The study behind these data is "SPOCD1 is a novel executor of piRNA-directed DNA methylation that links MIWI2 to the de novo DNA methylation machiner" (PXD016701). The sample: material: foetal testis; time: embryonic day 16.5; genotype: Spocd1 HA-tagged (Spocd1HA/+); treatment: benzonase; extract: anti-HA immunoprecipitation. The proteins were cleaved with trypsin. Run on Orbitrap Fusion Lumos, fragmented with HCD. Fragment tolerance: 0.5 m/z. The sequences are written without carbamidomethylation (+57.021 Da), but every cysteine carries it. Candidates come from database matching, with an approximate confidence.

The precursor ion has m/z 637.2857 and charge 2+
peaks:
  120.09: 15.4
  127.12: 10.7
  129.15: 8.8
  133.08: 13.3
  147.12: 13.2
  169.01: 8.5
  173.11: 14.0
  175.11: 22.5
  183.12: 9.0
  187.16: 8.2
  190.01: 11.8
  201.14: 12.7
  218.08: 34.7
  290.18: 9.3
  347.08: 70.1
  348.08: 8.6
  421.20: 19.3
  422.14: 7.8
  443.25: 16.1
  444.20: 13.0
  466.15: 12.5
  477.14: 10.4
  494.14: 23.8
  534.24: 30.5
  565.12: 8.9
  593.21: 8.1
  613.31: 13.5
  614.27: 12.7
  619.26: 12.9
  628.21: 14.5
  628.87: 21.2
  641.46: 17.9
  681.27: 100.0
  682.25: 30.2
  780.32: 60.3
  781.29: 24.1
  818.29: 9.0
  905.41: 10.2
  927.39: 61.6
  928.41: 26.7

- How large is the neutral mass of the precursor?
  In daltons, 1272.557, from (m/z − 1.00728) × 2.

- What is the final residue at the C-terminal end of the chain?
  Arginine (R)

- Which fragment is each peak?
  {"175.11": "y1", "290.18": "y2", "421.20": "y3", "534.24": "y4", "681.27": "y5", "780.32": "y6", "927.39": "y7", "218.08": "b2", "347.08": "b3", "494.14": "b4", "593.21": "b5", "133.08": "a1", "190.01": "a2", "466.15": "a4", "628.21": "precursor-H2O^2", "120.09": "imm F", "682.25": "y5 iso1", "781.29": "y6 iso1", "928.41": "y7 iso1"}

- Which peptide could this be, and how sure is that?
  1. CGEFVFLMDR (99%)

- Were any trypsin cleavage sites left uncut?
  No missed sites.

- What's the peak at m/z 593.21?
  Peak at m/z 593.21, assigned b5: the first 5 residues (CGEFV), charge 1+.

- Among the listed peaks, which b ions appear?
  b2, b3, b4 and b5.